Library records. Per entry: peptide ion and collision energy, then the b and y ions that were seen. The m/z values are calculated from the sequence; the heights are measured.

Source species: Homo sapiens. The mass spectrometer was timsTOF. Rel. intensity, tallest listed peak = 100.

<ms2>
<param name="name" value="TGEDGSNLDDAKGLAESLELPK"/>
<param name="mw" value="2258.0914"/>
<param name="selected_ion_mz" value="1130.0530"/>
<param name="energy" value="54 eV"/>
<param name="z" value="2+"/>
<mz_array>1444.655 886.488 599.376 486.292 288.119</mz_array>
<intensity_array>72 71 100 72 62</intensity_array>
<assignment>"b15+" "y8+" "y5+" "y4+" "b3+"</assignment>
</ms2>

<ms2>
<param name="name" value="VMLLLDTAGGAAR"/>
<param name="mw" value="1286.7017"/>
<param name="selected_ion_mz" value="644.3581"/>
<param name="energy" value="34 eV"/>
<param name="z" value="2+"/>
<mz_array>1057.600 944.516 857.480 831.432 457.284 431.236 344.200</mz_array>
<intensity_array>50 32 28 51 53 100 68</intensity_array>
<assignment>"y11+" "y10+" "b8+" "y9+" "b4+" "y5+" "b3+"</assignment>
</ms2>

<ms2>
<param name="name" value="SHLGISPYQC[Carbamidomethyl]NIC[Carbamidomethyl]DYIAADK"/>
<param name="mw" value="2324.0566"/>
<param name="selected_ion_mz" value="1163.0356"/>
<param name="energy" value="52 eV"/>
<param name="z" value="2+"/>
<mz_array>1143.525 855.436 680.361 595.320 508.288 338.182</mz_array>
<intensity_array>100 77 69 63 15 92</intensity_array>
<assignment>"b10+" "b8+" "y6+" "b6+" "b5+" "b3+"</assignment>
</ms2>

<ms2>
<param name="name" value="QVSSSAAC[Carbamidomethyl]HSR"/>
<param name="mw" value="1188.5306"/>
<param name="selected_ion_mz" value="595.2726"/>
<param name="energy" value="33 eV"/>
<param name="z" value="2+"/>
<mz_array>1061.479 962.411 875.379 788.347 701.315 630.278 559.241 399.210</mz_array>
<intensity_array>66 65 100 46 61 73 68 85</intensity_array>
<assignment>"y10+" "y9+" "y8+" "y7+" "y6+" "y5+" "y4+" "y3+"</assignment>
</ms2>

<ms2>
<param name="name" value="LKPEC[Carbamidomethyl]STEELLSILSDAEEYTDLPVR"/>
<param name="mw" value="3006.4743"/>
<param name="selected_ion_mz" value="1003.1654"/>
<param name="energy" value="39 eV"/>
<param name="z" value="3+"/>
<mz_array>1383.655 1008.496 992.505 908.456 863.462 816.392 700.399 694.342 650.826 599.351 594.284 371.240</mz_array>
<intensity_array>25 51 33 10 39 25 24 60 100 40 100 60</intensity_array>
<assignment>"y24++" "b18++" "y8+" "b16++" "y7+" "b7+" "y6+" "b12++" "b11++" "y5+" "b10++" "y3+"</assignment>
</ms2>

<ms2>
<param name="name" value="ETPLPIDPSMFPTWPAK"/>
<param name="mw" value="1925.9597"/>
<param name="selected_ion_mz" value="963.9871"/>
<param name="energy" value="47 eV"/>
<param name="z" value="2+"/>
<mz_array>1486.740 1389.687 1276.603 1161.576 1081.523 1064.523 977.491 863.451 846.451 766.398 699.382 651.371 602.330 538.287 501.282 441.234 328.150 315.203 231.098</mz_array>
<intensity_array>34 8 53 100 50 17 31 48 38 60 90 50 62 45 68 75 86 53 36</intensity_array>
<assignment>"y13+" "y12+" "y11+" "y10+" "b10+" "y9+" "y8+" "b8+" "y7+" "b7+" "y6+" "b6+" "y5+" "b5+" "y4+" "b4+" "b3+" "y3+" "b2+"</assignment>
</ms2>

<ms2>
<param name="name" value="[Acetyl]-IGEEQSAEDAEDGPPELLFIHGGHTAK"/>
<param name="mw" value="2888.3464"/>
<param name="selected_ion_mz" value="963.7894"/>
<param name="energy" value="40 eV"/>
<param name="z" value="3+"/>
<mz_array>1419.774 1316.512 1193.679 1146.051 1102.535 1080.595 1067.016 967.511 944.981 844.941 787.428 758.917 707.358 570.299 540.801</mz_array>
<intensity_array>39 32 38 38 57 49 35 16 61 74 100 73 56 34 65</intensity_array>
<assignment>"y13+" "b12+" "y11+" "y22++" "y21++" "y10+" "y20++" "y9+" "y18++" "y16++" "y15++" "y14++" "y7+" "y6+" "y10++"</assignment>
</ms2>